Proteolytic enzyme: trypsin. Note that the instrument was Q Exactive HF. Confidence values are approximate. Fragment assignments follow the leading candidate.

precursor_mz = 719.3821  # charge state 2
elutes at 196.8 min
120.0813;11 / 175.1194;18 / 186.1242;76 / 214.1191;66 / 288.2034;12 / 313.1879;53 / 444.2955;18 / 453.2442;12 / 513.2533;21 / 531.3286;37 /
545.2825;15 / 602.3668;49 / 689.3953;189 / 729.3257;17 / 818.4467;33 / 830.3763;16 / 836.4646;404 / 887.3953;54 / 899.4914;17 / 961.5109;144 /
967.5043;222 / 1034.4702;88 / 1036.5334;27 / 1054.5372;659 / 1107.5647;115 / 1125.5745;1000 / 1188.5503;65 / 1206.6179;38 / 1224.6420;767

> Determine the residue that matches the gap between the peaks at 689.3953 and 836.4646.
Taking the difference yields 147.0693, in agreement with phenylalanine (F), residue mass 147.0684.

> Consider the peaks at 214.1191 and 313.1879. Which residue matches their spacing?
The residue matching the gap of 99.0688 is valine (V), residue mass 99.0684.

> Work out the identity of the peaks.
y1 = 175.1194, y2 = 288.2034, y4 = 444.2955, y5 = 531.3286, y6 = 602.3668, y7 = 689.3953, y8 = 836.4646, y9 = 967.5043, y10 = 1054.5372, y11 = 1125.5745, y12 = 1224.6420, b2 = 214.1191, b3 = 313.1879, y8-H2O = 818.4467, y10-H2O = 1036.5334, y11-H2O = 1107.5647, b5-H2O = 453.2442, b11-NH3 = 1034.4702, a2 = 186.1242, imm F = 120.0813

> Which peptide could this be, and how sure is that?
NVVASMFSASGVLR - almost certain

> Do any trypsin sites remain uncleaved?
No.

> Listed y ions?
y1, y2, y4, y5, y6, y7, y8, y9, y10, y11 and y12.

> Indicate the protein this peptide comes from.
26S proteasome non-ATPase regulatory subunit 1,putative (BN1205_049930, A0A0F7UVS5, Toxoplasma gondii), residues 848 to 861 (not unique: other genes encoding it, 1).

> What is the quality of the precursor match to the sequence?
That is an error of +3.5 ppm, since the calculated m/z is 719.3796.